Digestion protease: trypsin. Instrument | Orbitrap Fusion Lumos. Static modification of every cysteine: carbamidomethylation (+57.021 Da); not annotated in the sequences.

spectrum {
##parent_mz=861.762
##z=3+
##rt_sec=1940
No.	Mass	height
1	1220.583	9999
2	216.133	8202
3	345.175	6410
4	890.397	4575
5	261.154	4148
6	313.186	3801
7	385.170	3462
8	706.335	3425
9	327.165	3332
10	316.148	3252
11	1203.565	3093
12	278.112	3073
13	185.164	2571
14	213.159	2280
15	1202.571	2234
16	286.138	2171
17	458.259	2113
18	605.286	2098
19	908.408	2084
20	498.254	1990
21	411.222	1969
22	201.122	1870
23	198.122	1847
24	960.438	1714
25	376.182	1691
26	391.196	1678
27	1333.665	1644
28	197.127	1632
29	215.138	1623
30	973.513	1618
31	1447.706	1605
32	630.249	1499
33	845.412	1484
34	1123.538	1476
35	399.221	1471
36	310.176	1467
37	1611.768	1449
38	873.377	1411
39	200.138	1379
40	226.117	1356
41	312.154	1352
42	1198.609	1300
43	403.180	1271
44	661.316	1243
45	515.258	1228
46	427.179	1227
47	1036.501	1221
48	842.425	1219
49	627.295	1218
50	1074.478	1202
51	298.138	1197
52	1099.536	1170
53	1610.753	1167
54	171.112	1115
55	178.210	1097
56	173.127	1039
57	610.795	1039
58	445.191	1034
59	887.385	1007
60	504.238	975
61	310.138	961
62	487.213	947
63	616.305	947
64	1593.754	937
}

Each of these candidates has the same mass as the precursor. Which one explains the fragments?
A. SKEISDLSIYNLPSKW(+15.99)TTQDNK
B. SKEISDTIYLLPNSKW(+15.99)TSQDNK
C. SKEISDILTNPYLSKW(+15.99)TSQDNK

A

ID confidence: very likely, 90%
Assignments: IS-CO internal at 173.127, b2-H2O at 198.122, IS internal at 201.122, b2 at 216.133, y2 at 261.154, YN internal at 278.112, ISD-H2O internal at 298.138, PSK internal at 313.186, ISD internal at 316.148, b3-H2O at 327.165, b3 at 345.175, y3 at 376.182, IYN internal at 391.196, SDLS internal at 403.180, EISD internal at 445.191, b4 at 458.259, y4-NH3 at 487.213, y4 at 504.238, PSKW(+15.99) internal at 515.258, y5 at 605.286, y10^2 at 610.795, PSKW(+15.99)T internal at 616.305, y6 at 706.335, b8-H2O at 842.425, y7-H2O at 890.397, y7 at 908.408, b9 at 973.513, y8 at 1036.501, y9 at 1123.538, y10-H2O at 1202.571, y10-NH3 at 1203.565, y10 at 1220.583, y11 at 1333.665, y12 at 1447.706, y13-NH3 at 1593.754